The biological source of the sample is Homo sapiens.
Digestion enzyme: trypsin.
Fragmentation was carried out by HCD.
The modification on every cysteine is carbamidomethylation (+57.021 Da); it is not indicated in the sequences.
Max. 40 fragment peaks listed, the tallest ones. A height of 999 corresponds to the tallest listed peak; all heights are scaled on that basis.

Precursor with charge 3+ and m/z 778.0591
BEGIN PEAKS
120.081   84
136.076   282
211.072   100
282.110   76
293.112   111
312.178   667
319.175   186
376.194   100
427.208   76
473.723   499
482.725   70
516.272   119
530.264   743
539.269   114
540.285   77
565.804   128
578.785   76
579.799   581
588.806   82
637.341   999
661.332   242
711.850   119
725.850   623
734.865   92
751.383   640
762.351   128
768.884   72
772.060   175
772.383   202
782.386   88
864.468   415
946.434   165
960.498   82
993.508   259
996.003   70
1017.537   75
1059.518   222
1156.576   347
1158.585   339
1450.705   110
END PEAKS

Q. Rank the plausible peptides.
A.
- [Acetyl]-EGAIHREELVYELNPLDHR: 99%

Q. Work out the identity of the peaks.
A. y2 (312.178), y3 (427.208), y4 (540.285), y5 (637.341), y5 2+ (319.175), y6 (751.383), y6 2+ (376.194), y7 (864.468), y8 (993.508), y9 (1156.576), y9 2+ (578.785), y15 2+ (960.498), b8 2+ (482.725), b9 2+ (539.269), b10 2+ (588.806), b12 2+ (734.865), b2-H2O (211.072), b3-H2O (282.110), b8-H2O (946.434), b8-H2O 2+ (473.723), b9-H2O (1059.518), b9-H2O 2+ (530.264), b10-H2O (1158.585), b10-H2O 2+ (579.799), b11-H2O 2+ (661.332), b12-H2O (1450.705), b12-H2O 2+ (725.850), b13-H2O 2+ (782.386), precursor-H2O 3+ (772.060), precursor-NH3 3+ (772.383), internal YE (293.112), imm Y (136.076)